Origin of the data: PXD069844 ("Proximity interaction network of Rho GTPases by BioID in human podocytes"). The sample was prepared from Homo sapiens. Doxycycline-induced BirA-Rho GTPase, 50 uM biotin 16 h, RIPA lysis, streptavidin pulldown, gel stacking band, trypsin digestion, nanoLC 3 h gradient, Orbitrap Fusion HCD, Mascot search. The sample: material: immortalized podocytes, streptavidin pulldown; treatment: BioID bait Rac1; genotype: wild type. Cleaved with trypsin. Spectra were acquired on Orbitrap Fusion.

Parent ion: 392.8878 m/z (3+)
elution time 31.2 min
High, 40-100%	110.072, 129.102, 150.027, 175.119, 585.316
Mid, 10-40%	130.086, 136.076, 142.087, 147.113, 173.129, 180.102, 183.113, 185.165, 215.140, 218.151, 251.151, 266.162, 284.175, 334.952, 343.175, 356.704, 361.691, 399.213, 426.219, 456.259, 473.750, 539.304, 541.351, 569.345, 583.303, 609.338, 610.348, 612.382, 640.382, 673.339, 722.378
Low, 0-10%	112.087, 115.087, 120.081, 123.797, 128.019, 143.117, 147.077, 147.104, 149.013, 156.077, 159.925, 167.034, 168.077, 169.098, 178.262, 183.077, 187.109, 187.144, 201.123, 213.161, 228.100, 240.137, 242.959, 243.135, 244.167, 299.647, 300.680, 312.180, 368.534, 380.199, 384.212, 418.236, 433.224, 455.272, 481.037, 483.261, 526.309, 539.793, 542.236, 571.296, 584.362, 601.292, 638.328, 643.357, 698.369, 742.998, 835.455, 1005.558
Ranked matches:
  VIELHK[Carboxymethyl]SHR [0.75]
  none of these [0.25]
Observed mass: 1175.642 Da
Matched peaks:
ion	m/z
y1	175.119
y2	312.180
y3	399.213
y4	585.316
y5	722.378
y5(2+)	361.691
y6	835.455
y6(2+)	418.236
y8(2+)	539.304
b2	213.161
y7-H2O(2+)	473.750
a2	185.165
H immonium	110.072
R-NH3 immonium	112.087